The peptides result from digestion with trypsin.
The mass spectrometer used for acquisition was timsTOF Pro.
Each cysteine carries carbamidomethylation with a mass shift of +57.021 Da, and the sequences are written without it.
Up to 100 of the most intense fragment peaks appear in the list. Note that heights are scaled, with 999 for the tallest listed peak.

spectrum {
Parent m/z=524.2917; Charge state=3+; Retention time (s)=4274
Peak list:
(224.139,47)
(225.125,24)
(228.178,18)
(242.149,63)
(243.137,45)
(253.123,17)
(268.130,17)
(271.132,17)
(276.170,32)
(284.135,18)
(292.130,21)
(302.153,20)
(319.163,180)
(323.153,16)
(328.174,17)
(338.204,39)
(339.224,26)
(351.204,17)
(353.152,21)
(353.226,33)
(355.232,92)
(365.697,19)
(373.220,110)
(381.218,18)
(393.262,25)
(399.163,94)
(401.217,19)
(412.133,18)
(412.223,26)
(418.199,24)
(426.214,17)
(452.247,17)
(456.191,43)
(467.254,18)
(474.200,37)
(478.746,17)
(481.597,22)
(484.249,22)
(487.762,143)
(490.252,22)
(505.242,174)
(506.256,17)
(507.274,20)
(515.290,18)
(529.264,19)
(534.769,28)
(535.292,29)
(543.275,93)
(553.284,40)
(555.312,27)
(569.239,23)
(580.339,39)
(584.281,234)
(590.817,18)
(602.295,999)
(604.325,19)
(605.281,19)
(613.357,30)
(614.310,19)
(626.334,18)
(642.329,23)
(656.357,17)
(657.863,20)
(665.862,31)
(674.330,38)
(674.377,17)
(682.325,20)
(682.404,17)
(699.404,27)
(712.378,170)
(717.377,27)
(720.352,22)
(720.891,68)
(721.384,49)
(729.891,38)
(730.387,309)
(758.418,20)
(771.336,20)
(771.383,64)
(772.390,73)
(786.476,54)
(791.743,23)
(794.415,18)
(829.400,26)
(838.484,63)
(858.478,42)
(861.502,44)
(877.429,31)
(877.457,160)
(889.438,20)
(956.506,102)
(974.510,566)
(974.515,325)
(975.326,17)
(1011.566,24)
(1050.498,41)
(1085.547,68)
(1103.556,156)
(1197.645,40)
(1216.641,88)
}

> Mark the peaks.
y5 602.295
y8 974.510
y6 730.387
y5-H2O 584.281
y3 319.163
y4 505.242
y6-H2O 712.378
y7 877.457
y9 1103.556
y8^2 487.762
y8-H2O 956.506
y9-H2O^2 543.275
b3 355.232
y10 1216.641
y12-NH3^2 720.891
y9-H2O 1085.547
internal PFKPWD 771.383
b2 242.149
b2-H2O 224.139
internal PWDG 456.191
b3-NH3 338.204
b5-NH3 580.339
internal FK 276.170
b2-NH3 225.125
y6^2 365.697
y8-H2O^2 478.746
y11-H2O^2 656.357
y4^2 253.123

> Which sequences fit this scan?
LQLLEPFKPWDGK
Match confidence: secure, 99%